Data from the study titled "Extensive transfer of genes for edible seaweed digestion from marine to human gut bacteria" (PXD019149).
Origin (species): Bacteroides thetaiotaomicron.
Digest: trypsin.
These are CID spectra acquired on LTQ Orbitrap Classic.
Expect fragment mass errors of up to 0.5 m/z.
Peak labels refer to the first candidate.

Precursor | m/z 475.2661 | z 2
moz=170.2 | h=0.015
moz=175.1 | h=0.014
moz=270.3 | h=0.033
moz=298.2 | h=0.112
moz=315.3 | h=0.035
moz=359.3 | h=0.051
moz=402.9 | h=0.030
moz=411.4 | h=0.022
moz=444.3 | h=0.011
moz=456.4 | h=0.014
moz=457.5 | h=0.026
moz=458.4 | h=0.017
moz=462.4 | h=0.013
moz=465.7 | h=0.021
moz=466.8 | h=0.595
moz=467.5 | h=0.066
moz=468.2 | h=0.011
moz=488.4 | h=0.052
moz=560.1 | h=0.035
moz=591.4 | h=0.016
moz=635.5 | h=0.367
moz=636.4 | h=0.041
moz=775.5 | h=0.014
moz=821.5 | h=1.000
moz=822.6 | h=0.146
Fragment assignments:
mz,ion
298.2,b2-NH3
315.3,b2
359.3,y3
411.4,y6^2
462.4,b3
488.4,y4
591.4,b4
635.5,y5
636.4,y5 isotope
775.5,b6
821.5,y6
822.6,y6 isotope
Match: KWFELAR (almost certain)
Error: -0.5 ppm; Backbone bonds with an ion: 5 of 6; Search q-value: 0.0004; Organism: Bacteroides thetaiotaomicron; Observed mass: 948.518 Da; Order not shown by the fragments: L5-A6